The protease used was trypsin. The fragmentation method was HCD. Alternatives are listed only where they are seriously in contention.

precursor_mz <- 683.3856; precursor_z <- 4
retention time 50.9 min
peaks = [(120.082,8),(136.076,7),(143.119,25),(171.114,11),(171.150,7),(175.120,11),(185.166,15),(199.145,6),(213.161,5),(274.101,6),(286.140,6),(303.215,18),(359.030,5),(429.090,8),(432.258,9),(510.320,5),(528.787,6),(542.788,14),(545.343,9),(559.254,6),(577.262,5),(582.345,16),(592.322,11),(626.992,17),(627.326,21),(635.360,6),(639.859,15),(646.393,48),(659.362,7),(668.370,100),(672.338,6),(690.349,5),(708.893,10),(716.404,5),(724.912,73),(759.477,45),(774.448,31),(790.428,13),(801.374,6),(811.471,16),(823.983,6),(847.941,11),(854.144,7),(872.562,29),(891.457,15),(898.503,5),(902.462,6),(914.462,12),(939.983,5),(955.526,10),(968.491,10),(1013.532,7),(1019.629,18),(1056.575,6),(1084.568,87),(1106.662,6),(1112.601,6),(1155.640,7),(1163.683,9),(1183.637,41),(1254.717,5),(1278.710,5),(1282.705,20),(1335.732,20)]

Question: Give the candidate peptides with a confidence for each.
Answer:
1. GILERLESGEVVIGDGSFLITLEKR | confident

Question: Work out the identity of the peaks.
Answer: 120.082 Imm-F; 143.119 a2; 171.114 b2; 171.150 internal VV-CO; 175.120 y1; 185.166 internal VI-CO; 199.145 internal VV; 213.161 internal VI; 286.140 internal GEV; 303.215 y2; 432.258 y3; 510.320 y8^2; 542.788 b10^2; 545.343 y4; 582.345 y10^2; 592.322 b11^2; 639.859 y11^2; 646.393 y5; 659.362 y12-H2O^2; 668.370 y12^2; 716.404 y13-NH3^2; 724.912 y13^2; 759.477 y6; 774.448 y14^2; 811.471 b7; 823.983 y15^2; 847.941 b17-NH3^2; 854.144 y23^3; 872.562 y7; 898.503 b8; 955.526 b9; 1019.629 y8; 1056.575 a10; 1084.568 b10; 1106.662 y9; 1155.640 a11; 1163.683 y10; 1183.637 b11; 1254.717 a12; 1278.710 y11; 1282.705 b12; 1335.732 y12

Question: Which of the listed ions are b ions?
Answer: b2, b7, b8, b9, b10, b11 and b12.